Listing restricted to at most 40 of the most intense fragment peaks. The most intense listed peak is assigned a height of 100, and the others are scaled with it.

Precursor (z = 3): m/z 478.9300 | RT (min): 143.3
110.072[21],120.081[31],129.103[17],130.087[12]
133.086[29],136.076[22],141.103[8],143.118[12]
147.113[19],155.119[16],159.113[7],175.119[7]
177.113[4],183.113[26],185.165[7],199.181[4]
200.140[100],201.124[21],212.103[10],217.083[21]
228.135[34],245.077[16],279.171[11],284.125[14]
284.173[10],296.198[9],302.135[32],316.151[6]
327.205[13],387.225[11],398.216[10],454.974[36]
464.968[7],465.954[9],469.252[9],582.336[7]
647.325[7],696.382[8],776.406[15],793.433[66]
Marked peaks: y1 (147.113); y2 (284.173); y3 (398.216); y4 (469.252); y5 (582.336); y6 (696.382); y7 (793.433); b2 (228.135); b3 (327.205); y1-18 (129.103); y1-17 (130.087); y7-17 (776.406); a2 (200.140); internal-PN (212.103); internal-VSD-18 (284.125); internal-VSD (302.135); internal-SDI (316.151); internal-PNLANH (647.325); H immonium (110.072)
Sequence: NLVSDIPNLANHK (99%)
Modifications: none; Chemical formula: C62H103N19O20; Precursor error: +3.8 ppm; Share of listed intensity explained: 57%; Source protein: Rho guanine nucleotide exchange factor TIAM1 (TIAM1, Q13009); Species: Homo sapiens; Observed mass: 1433.768 Da; Stretches of unproven order: N1-L2, S4-I6

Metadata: The origin of the sample is Homo sapiens. The protease used was trypsin. How were the ions fragmented? By HCD.